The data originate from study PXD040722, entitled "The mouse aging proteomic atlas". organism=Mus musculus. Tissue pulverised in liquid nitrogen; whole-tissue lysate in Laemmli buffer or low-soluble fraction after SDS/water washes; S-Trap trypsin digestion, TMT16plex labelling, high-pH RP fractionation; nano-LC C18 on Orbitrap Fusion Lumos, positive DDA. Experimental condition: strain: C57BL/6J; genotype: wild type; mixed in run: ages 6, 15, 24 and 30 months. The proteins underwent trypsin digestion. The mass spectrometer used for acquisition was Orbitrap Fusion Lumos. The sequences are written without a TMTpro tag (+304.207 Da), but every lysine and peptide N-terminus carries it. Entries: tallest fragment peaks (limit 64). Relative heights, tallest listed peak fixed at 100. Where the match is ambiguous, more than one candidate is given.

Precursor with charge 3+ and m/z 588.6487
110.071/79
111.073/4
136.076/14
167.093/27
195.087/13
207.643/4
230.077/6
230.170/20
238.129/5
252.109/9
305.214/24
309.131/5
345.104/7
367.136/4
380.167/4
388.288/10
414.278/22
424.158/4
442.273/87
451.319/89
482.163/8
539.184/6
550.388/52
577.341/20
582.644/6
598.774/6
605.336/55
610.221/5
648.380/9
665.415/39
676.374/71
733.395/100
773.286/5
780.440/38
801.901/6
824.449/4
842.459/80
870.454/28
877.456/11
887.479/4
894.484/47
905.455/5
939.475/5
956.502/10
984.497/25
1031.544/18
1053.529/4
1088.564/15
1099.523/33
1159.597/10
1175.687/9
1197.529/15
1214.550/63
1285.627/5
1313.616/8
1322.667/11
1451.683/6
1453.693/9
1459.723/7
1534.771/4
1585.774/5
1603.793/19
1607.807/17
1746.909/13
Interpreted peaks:
mz,ion
451.319,y1 +K
550.388,y2 +V
665.415,y3 +D
780.440,y4 +D
894.484,y5 +N
1031.544,y6 +H
1088.564,y7 +G
1159.597,y8 +A
1322.667,y9 +Y
442.273,b1 +H
605.336,b2 +Y
676.374,b3 +A
733.395,b4 +G
870.454,b5 +H
984.497,b6 +N
1099.523,b7 +D
1214.550,b8 +D
1313.616,b9 +V
877.456,y5-17
1197.529,b8-17
598.774,b8-18(2+)
414.278,a1
577.341,a2
648.380,a3
842.459,a5
956.502,a6
1285.627,a9
582.644,precursor-18(3+)
167.093,int. GH-28
195.087,int. GH
230.077,int. ND
252.109,int. HN
309.131,int. GHN
345.104,int. NDD
367.136,int. HND
380.167,int. AGHN
424.158,int. GHND
482.163,int. HNDD
110.071,imm. H
136.076,imm. Y
305.214,cleaved tag
Best hit: HYAGHNDDVK 99%
Share of listed intensity explained: 87%
Bond coverage: 9 of 9
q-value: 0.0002
Protein: Echinoderm microtubule-associated protein-like 1 (Eml1, Q05BC3)
Organism: Mus musculus
Observed mass: 1762.924 Da
Residues whose order the peaks leave open: none